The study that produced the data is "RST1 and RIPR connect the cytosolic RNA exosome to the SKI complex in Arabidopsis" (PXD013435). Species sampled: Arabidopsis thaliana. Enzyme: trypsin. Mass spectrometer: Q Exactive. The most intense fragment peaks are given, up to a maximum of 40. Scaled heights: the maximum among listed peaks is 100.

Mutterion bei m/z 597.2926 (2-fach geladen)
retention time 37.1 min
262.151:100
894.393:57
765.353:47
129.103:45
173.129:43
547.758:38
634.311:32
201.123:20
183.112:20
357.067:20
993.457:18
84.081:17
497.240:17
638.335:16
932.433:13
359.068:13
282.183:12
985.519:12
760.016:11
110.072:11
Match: VTVEMKEDSR 0.99
Molecular formula: C48H84N14O19S
Calculated mass: 1192.5758 Da
Measured neutral mass: 1192.571 Da
Order taken from the database: K6-D8, S9-R10
Ions assigned:
84.081 → Imm-K-NH3
173.129 → a2
183.112 → b2-H2O
201.123 → b2
262.151 → y2
282.183 → b3-H2O
497.240 → y8²⁺
547.758 → y9²⁺
634.311 → y5
765.353 → y6
894.393 → y7
932.433 → b8
993.457 → y8